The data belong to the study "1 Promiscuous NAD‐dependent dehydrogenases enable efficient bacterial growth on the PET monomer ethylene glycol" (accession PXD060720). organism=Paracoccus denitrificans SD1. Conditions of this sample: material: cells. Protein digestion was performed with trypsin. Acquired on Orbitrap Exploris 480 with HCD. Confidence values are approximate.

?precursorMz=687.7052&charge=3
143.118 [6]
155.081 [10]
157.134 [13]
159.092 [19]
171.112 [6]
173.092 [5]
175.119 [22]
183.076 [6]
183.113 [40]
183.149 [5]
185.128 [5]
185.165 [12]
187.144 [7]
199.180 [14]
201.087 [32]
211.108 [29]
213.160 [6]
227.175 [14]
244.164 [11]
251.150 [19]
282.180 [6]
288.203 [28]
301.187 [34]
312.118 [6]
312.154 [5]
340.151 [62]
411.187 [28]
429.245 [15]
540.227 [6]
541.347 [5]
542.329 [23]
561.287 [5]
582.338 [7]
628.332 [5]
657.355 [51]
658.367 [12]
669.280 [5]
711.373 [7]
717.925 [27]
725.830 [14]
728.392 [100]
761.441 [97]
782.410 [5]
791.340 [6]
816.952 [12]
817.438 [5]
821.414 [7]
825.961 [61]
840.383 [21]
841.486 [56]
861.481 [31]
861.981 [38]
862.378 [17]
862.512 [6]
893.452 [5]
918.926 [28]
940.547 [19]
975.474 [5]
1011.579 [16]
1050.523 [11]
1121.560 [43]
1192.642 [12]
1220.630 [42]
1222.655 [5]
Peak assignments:
244.164	y2 +PK
301.187	y3 +G
429.245	y4 +Q
542.329	y5 +L
657.355	y6 +D
728.392	y7 +A
940.547	y9 +VL
1011.579	y10 +A
717.925	y14^2
761.441	y15^2 +S
825.961	y16^2 +E
861.481	y17^2 +A
211.108	b2 +[Gln->pyro-Glu]-QV
340.151	b3 +E
411.187	b4 +A
540.227	b5 +E
840.383	b8 +SGR
1050.523	b10 +PI
1121.560	b11 +A
561.287	b11^2
1220.630	b12 +V
711.373	y7-NH3
816.952	y16-H2O^2
183.113	a2
312.154	a3
143.118	internal-AV-CO
155.081	internal-GP
157.134	internal-IA-CO
171.112	internal-AV
173.092	internal-EA-CO
183.076	internal-EA-H2O
185.128	internal-IA
185.165	internal-VL-CO
201.087	internal-EA
213.160	internal-VL
282.180	internal-PIA
861.981	y17^2 iso1
Best candidate: [Gln->pyro-Glu]-QVEAESGRPIAVLADLQGPK - 99%
Elemental formula: C90H149N25O30
Monoisotopic mass: 2060.0902 Da
Share of listed intensity explained: 73%
Cleavages seen: 15 of 19
From protein: Pyruvate kinase (Pden_2276, A1B4C4)
Observed mass: 2060.094 Da